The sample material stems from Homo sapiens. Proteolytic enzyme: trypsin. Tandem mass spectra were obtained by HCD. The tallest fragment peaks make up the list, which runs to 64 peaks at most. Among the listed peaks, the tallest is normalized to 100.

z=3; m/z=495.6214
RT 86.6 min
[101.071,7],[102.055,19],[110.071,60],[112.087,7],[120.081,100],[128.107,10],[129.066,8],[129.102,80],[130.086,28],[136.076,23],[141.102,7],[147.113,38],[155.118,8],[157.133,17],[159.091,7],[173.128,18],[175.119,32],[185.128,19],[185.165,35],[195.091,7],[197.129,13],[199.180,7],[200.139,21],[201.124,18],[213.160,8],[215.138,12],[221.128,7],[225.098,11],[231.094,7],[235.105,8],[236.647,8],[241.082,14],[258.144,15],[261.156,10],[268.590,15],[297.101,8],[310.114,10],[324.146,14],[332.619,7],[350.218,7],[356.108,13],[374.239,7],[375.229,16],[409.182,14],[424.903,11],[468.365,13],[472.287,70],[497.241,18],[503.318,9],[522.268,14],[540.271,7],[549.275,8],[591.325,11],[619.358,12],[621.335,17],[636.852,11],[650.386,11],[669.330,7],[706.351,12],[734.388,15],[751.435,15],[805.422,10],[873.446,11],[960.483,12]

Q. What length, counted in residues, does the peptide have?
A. 13 residues long.

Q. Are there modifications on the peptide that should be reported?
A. Negative.

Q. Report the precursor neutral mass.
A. Result 1483.842 Da; calc: (m/z − 1.00728) × 3.

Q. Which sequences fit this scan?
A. IVHGDVLTFKVEK
Assignment confidence: 99%

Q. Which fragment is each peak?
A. 102.055 imm E, 110.071 imm H, 120.081 imm F, 129.102 y1-H2O, 130.086 y1-NH3, 147.113 y1, 185.165 a2, 213.160 b2, 258.144 y2-H2O, 310.114 int HGD, 350.218 b3, 409.182 int VHGD, 424.903 y11^3, 503.318 y4, 522.268 b5, 621.335 b6, 636.852 y11^2, 650.386 y5, 751.435 y6